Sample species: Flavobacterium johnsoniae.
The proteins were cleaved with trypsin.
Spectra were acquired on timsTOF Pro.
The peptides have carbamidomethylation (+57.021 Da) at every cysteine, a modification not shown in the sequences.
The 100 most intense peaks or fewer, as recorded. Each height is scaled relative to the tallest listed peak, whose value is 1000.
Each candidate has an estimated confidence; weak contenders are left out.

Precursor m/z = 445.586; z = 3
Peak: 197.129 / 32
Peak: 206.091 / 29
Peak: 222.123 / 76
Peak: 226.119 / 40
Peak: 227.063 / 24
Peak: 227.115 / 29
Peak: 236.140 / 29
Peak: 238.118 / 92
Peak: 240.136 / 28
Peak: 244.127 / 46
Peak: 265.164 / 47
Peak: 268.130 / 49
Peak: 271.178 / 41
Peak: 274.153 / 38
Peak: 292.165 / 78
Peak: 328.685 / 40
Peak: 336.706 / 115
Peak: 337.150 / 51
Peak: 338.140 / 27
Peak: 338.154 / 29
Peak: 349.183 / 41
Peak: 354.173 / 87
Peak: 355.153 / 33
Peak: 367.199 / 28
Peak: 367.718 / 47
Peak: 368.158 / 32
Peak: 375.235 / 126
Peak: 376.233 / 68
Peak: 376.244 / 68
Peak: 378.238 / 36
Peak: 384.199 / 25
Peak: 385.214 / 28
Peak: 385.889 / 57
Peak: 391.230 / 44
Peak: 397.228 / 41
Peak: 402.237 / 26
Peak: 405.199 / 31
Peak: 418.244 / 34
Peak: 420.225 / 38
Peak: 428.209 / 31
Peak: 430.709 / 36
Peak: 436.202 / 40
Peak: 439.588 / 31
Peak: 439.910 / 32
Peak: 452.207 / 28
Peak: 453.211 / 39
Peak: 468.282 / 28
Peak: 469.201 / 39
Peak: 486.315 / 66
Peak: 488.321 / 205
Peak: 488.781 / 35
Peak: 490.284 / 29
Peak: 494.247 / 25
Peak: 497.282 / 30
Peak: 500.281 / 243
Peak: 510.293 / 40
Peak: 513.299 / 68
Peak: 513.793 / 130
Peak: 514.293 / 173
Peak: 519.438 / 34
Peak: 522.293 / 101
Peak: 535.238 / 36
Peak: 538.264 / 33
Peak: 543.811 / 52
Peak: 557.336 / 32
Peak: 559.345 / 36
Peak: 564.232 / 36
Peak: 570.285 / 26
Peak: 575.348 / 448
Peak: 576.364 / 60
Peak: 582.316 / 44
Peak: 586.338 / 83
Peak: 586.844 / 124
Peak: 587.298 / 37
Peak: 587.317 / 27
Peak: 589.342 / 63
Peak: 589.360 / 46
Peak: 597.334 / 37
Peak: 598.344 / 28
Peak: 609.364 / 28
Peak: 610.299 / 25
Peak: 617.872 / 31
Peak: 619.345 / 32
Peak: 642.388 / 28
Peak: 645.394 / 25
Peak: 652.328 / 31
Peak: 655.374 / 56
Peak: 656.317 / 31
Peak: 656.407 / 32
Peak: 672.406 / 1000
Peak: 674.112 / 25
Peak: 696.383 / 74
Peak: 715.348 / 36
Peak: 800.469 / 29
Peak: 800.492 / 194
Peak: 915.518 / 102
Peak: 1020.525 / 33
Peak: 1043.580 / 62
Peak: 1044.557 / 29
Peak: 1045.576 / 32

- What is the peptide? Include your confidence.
  1) YKQDKPSLSLR, 99%

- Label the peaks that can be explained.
  DK internal at 244.13, b4++ at 268.13, y2-NH3 at 271.18, b2-H2O at 274.15, b2 at 292.17, y6++ at 336.71, y3 at 375.24, y10+++ at 391.23, b3 at 420.23, p-H2O+++ at 439.59, p-NH3+++ at 439.91, y4 at 488.32, KQDK internal at 500.28, y9-H2O++ at 513.30, y9++ at 522.29, y5-H2O at 557.34, y5 at 575.35, y10++ at 586.34, y6-NH3 at 655.37, y6 at 672.41, y7 at 800.49, y8 at 915.52, y9 at 1043.58